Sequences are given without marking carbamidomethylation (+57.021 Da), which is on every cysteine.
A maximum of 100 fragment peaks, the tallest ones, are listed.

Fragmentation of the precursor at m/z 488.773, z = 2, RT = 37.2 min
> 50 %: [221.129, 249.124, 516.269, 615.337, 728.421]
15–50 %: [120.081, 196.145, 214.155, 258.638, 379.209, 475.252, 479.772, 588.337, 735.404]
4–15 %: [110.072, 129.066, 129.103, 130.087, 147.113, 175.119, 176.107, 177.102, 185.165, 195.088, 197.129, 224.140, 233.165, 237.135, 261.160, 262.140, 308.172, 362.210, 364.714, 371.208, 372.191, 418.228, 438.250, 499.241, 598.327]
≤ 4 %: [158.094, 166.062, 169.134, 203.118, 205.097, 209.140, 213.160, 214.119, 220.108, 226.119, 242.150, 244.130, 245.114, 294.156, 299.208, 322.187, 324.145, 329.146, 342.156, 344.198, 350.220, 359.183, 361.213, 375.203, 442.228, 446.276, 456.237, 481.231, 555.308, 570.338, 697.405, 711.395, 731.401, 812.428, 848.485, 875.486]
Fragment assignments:
175.12 y1 +R
322.19 y2 +F
379.21 y3 +G
516.27 y4 +H
258.64 y4^2
615.34 y5 +V
308.17 y5^2
728.42 y6 +I
364.71 y6^2
875.49 y7 +F
438.25 y7^2
249.12 b2 +TF
362.21 b3 +I
158.09 y1-NH3
499.24 y4-NH3
711.40 y6-NH3
344.20 b3-H2O
221.13 a2
479.77 prec-H2O^2
177.10 int GF-CO
185.17 int IV-CO
195.09 int HG
205.10 int GF
209.14 int VH-CO
213.16 int IV
233.17 int FI-CO
237.14 int VH
261.16 int FI
294.16 int VHG
342.16 int HGF
350.22 int IVH
110.07 H immonium
120.08 F immonium
First choice: TFIVHGFR, 99%
Modified residues: none
Molecular formula: C47H69N13O10
Monoisotopic mass: 975.5290 Da
Species: Homo sapiens
Neutral mass: 975.531 Da
Order not fixed by the main ion series: none

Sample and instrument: The sample derives from Homo sapiens. Fragmentation was carried out by HCD.